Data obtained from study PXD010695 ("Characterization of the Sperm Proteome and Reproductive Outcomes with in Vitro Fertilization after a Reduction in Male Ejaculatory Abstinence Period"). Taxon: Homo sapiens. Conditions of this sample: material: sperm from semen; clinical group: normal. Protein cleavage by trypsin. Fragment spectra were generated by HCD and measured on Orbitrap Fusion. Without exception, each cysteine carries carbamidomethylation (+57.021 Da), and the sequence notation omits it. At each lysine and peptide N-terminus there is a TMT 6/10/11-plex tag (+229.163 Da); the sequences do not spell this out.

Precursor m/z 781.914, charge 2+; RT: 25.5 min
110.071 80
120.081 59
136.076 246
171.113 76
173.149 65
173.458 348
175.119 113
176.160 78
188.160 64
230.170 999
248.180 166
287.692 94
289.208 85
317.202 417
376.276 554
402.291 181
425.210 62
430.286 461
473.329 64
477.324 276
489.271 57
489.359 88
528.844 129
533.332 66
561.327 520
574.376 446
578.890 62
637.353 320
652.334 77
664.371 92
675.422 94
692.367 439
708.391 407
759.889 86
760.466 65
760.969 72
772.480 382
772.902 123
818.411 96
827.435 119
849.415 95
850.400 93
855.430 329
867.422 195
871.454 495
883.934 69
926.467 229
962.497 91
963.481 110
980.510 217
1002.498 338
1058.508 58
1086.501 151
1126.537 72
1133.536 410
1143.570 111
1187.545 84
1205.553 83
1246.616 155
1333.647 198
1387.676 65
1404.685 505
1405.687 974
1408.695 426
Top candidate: SIMMYACTK - 99%
Mods: only the fixed ones
Monoisotopic mass: 1561.8072 Da
Explained intensity: 55%
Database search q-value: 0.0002
Source protein: DmX-like protein 1 (DMXL1, Q9Y485)
Measured neutral mass: 1561.813 Da
Fragment ions: immonium Y (136.076); cleaved tag (230.170); a1 (289.208); b1 (317.202); y1 (376.276); a2 (402.291); b2 (430.286); y2 (477.324); a3 (533.332); b3 (561.327); y3 (637.353); a4 (664.371); b4 (692.367); y4 (708.391); p-H2O++ (772.902); a5 (827.435); b5 (855.430); y5 (871.454); b6 (926.467); y6 (1002.498); a7 (1058.508); b7 (1086.501); y7 (1133.536); b8 (1187.545); y8 (1246.616)